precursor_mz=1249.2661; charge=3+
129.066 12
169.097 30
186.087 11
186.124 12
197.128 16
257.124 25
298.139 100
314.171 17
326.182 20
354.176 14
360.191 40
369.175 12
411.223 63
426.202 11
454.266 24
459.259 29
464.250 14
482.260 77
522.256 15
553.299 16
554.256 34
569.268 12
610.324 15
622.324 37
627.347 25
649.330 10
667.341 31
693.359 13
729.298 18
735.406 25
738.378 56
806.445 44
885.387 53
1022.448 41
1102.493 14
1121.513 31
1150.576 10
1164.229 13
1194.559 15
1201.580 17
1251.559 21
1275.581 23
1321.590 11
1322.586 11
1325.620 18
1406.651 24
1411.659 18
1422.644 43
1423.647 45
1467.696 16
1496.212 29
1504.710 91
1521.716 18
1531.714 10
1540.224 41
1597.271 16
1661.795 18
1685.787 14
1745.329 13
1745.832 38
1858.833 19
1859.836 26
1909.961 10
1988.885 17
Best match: AGQPAELAPVYVYLASQESSYVTAEVHGVC(cam)GGEHLG (0.99)
Calculated monoisotopic mass: 3744.7730 Da | Error: +0.9 ppm | Explained intensity: 74% | Backbone bonds with an ion: 18 of 35 | Protein: Uncharacterized oxidoreductase YghA (yghA, P0AG85) | Residues: 259-294 | Organism: Escherichia coli | Precursor neutral mass: 3744.776 Da | Order not fixed by the main ion series: A1-G2, A5-E6, P9-V10, Y11-V12, Y13-E18, S19-Y21, A24-E25, G28-V29, G31-E33, H34-G36
Peak identities:
326.182,y3
569.268,y6
729.298,y7
885.387,y9
1022.448,y10
1121.513,y11
1321.590,y13
1422.644,y14
1521.716,y15
1858.833,y18
1275.581,y24++
1406.651,y26++
1504.710,y28++
1540.224,y29++
1745.329,y33++
129.066,b2
257.124,b3
354.176,b4
554.256,b6
667.341,b7
738.378,b8
1531.714,y29-NH3++
649.330,b7-H2O
169.097,internal PA
186.087,internal GQ
197.128,internal PV
298.139,internal PAE
314.171,internal AEL
360.191,internal PVY
411.223,internal PAEL
426.202,internal YVY
459.259,internal PVYV
482.260,internal PAELA
622.324,internal PVYVY
735.406,internal PVYVYL
1322.586,y13 isotope
1423.647,y14 isotope
1745.832,y33++ isotope
1859.836,y18 isotope

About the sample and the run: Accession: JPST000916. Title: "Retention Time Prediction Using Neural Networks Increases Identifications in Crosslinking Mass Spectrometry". Sample organism: Escherichia coli. The sample: material: Fanconi anaemia monoubiquitin ligase complex; extract: SCX fractionation; fraction: SCX 25 to 28. Proteolysis: trypsin. Which instrument? Q Exactive.